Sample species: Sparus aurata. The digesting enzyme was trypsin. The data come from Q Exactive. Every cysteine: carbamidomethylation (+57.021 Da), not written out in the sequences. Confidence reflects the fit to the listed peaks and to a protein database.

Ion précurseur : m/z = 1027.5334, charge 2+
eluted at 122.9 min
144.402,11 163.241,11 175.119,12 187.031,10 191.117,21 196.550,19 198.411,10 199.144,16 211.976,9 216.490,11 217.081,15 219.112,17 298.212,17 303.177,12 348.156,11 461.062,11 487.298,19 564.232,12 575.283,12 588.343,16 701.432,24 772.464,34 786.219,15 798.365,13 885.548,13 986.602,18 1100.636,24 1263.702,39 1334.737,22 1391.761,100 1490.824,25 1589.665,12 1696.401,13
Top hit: FAESEVGAYNTIALTALQR [0.99]
Molecular formula: C91H144N24O30; Matched intensity: 72%; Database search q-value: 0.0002; Protein: Microsomal triglyceride transfer protein (MTTP, A0A671WSL7); Residues the ladder does not order: F1-A2, S4-E5, A16-L17
Peak annotations: 175.119 (y1), 191.117 (a2), 217.081 (internal-ES), 219.112 (b2), 298.212 (internal-IAL), 303.177 (y2), 348.156 (b3), 487.298 (y4), 564.232 (b5), 588.343 (y5), 701.432 (y6), 772.464 (y7), 885.548 (y8), 986.602 (y9), 1100.636 (y10), 1263.702 (y11), 1334.737 (y12), 1391.761 (y13), 1490.824 (y14)